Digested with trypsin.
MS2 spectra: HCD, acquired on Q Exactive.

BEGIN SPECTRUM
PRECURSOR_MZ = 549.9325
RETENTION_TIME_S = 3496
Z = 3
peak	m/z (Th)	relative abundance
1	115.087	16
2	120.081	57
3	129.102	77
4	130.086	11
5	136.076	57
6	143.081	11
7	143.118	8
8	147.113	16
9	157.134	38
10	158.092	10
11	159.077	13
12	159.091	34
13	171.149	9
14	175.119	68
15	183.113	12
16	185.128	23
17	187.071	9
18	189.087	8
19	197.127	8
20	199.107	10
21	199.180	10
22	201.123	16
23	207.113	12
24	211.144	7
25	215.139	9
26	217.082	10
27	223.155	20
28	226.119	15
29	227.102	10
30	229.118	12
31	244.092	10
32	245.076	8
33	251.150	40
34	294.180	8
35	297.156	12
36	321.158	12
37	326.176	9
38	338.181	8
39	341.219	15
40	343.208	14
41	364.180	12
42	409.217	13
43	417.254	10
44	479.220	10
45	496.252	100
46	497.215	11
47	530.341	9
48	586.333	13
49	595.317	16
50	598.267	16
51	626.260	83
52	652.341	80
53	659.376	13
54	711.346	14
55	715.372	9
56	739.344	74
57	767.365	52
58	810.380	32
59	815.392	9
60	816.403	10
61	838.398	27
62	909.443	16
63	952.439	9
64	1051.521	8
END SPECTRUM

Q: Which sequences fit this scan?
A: HLMDELAADGVSAYR - firm

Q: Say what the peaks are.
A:
175.12,y1+
338.18,y2+
409.22,y3+
496.25,y4+
595.32,y5+
652.34,y6+
767.37,y7+
838.40,y8+
909.44,y9+
251.15,b2+
497.22,b4+
626.26,b5+
739.34,b6+
810.38,b7+
158.09,y1-NH3+
321.16,y2-NH3+
479.22,y4-NH3+
364.18,b3-H2O+
223.16,a2+
598.27,a5+
711.35,a6+
115.09,internal AA-CO
143.08,internal AA
157.13,internal LA-CO
159.08,internal SA
185.13,internal LA
187.07,internal AD
217.08,internal DE-CO
244.09,internal ADG
245.08,internal DE
136.08,imm. Y

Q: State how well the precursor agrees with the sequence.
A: Taking 549.9314 as the calculated m/z, the error equals +2.1 ppm.